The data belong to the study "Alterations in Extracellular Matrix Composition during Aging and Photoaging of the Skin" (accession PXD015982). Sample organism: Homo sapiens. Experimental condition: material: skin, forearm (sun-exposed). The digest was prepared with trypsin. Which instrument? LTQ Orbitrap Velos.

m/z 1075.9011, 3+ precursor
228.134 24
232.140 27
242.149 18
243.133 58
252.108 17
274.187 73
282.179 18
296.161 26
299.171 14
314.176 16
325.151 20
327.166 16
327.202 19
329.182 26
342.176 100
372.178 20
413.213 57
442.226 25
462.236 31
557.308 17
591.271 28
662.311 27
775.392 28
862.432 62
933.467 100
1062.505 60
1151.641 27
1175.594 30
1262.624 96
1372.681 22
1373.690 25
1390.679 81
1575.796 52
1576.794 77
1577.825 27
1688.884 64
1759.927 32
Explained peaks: [(232.14, "y2 +GR"), (462.24, "y4 +TE"), (591.27, "y5 +E"), (662.31, "y6 +A"), (775.39, "y7 +L"), (862.43, "y8 +S"), (933.47, "y9 +A"), (1062.51, "y10 +E"), (1175.59, "y11 +L"), (1262.62, "y12 +S"), (1390.68, "y13 +Q"), (1575.80, "y14 +K(cam)"), (1688.88, "y15 +L"), (1759.93, "y16 +A"), (342.18, "b3 +NVQ"), (413.21, "b4 +A"), (1372.68, "y13-H2O"), (325.15, "b3-NH3"), (314.18, "a3"), (228.13, "int(VQ)"), (242.15, "int(LQ)"), (243.13, "int(LE)"), (299.17, "int(VQA)"), (329.18, "int(LQS)"), (372.18, "int(EIE)"), (442.23, "int(QALE)"), (1373.69, "y13-H2O M+1"), (1576.79, "y14 M+1")]
Possible peptides: {"NVQALEIELQSQLALK(cam)QSLEASLAETEGR": 0.90}
Chemical formula: C137H233N39O50
Monoisotopic mass: 3224.6888 Da
Intensity explained: 84%
Backbone bonds with an ion: 16 of 28
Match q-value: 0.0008
Source protein: Keratin, type I cytoskeletal 10 (KRT10, P13645)
Protein positions: 371-399
Taxon: Homo sapiens
Neutral mass: 3224.681 Da
Residues whose order the peaks leave open: N1-Q3, L5-L13, T26-E27, G28-R29